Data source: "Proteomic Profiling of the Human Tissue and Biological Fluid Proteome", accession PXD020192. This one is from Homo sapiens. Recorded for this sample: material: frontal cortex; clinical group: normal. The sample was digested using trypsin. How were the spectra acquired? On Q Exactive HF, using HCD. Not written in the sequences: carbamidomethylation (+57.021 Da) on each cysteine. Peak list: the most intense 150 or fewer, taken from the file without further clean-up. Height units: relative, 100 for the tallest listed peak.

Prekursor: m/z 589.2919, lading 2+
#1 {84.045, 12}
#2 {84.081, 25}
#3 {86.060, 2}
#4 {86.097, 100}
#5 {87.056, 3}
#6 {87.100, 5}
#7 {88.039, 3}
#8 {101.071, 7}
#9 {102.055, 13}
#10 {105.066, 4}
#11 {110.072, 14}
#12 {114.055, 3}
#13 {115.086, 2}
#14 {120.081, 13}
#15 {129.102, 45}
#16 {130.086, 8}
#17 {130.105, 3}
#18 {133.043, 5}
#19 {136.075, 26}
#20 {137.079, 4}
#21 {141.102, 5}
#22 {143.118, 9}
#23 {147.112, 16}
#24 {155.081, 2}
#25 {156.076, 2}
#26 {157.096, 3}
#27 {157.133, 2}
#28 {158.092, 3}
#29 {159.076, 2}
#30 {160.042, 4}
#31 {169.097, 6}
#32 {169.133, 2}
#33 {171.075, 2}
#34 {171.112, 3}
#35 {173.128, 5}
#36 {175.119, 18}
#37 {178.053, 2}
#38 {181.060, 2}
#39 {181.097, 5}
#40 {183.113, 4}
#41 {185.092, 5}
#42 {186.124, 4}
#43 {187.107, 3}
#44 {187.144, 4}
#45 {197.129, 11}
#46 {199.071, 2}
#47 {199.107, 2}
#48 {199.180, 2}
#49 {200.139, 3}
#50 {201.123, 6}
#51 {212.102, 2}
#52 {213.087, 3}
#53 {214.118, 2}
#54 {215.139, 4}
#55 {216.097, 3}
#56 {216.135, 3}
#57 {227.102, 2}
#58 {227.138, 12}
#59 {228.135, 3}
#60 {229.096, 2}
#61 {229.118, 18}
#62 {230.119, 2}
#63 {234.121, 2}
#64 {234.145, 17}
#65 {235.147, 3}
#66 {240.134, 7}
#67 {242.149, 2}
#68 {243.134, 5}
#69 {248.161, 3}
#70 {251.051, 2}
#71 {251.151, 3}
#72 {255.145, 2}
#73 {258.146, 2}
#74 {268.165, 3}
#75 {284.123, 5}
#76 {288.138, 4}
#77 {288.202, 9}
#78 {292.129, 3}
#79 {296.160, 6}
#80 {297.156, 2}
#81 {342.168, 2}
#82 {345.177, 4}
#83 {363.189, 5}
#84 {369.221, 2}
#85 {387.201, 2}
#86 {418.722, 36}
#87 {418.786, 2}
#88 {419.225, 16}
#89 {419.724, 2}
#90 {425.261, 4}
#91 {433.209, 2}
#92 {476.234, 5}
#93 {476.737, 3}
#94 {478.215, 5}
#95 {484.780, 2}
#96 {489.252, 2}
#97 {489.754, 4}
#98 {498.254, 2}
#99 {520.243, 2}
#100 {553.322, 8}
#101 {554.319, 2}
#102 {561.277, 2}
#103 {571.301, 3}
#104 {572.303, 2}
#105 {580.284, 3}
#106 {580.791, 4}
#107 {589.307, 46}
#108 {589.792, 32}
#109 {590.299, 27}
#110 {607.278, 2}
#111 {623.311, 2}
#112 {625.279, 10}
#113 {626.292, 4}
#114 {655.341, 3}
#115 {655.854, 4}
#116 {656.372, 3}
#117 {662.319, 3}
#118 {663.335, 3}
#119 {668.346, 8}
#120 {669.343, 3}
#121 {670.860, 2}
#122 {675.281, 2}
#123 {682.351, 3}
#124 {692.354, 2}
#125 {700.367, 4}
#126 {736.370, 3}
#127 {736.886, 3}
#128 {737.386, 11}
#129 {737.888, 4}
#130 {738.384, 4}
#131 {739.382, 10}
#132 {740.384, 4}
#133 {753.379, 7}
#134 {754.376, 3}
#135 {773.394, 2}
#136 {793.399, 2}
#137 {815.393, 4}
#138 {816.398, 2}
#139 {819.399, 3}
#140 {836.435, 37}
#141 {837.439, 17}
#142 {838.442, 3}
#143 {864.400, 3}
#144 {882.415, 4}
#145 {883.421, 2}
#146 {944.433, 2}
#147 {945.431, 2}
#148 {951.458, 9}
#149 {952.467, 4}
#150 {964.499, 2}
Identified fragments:
ion	m/z
y(1) +K	147.112
y(2) +S	234.145
y(3) +E	363.189
y(4) +D	478.215
y(5) +F	625.279
y(6) +K	753.379
y(7) +E	882.415
y(8) 2+ +L	498.254
b(3) +[Gln->pyro-Glu]-QAL	296.160
b(6) +EKF	700.367
b(7) +D	815.393
b(8) +E	944.433
y(1)-H2O	129.102
y(1)-NH3	130.086
y(2)-H2O	216.135
y(3)-H2O	345.177
y(5)-H2O	607.278
y(7)-H2O	864.400
y(8)-H2O 2+	489.252
b(6)-H2O	682.351
b(6)-NH3 2+	342.168
a(1)	84.045
a(2)	155.081
a(3)	268.165
p-H2O 2+	580.284
internal EKFD	520.243
immonium K-NH3	84.081
immonium L/I	86.097
immonium D	88.039
immonium Q	101.071
immonium E	102.055
immonium F	120.081
immonium L/I M+1	87.100
y(1)-H2O M+1	130.105
y(2) M+1	235.147
y(6) M+1	754.376
b(7) M+1	816.398
y(7) M+1	883.421
b(8) M+1	945.431
Sequences that fit:
- [Gln->pyro-Glu]-QALEKFDESK (secure)
Calculated monoisotopic mass: 1176.5663 Da; Mass error: +2.5 ppm; Explained intensity: 35%; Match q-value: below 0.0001; Order taken from the database: Q1-A2